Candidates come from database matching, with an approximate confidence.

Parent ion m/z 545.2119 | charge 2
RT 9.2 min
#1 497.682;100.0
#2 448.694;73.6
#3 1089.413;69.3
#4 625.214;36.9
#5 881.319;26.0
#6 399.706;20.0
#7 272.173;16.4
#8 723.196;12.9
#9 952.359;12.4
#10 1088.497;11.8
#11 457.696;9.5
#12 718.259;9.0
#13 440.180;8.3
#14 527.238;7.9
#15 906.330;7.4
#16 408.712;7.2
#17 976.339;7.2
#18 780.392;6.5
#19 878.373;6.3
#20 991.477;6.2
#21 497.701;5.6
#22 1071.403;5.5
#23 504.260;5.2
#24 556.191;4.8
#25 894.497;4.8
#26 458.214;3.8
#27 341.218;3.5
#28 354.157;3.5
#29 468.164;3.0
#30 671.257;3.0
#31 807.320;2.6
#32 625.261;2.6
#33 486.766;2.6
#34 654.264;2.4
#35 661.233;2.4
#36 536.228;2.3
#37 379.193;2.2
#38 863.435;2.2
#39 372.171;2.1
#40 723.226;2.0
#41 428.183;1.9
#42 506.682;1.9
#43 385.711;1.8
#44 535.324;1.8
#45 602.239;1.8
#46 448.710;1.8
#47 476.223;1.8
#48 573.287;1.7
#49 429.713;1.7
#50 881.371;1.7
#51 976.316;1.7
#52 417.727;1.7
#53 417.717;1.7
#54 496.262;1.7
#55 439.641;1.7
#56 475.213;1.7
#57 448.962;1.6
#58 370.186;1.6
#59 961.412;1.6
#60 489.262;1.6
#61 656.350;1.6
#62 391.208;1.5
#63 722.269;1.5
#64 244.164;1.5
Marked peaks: 661.233: y4+; 718.259: y5+; 881.319: y6+; 952.359: y7+; 372.171: b3+; 468.164: y7-NH3++; 354.157: b3-H2O+; 654.264: b6-H2O+; 1089.413: precursor+
Assignment: HAYGDQY[+79.9663]R (90%)
Modified residues: phosphorylation on Y7 | Chemical formula: C44H61N14O17P | Calculated monoisotopic mass: 1088.4077 Da | Precursor mass error: +1.4 ppm

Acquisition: The sample material stems from Homo sapiens. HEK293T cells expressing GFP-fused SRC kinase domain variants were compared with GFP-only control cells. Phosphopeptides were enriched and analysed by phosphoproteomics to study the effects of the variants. Sample conditions: strain: HEK293T; material: cell lysate; extract: TiO2 phosphopeptide enrichment. Proteolytic enzyme: trypsin.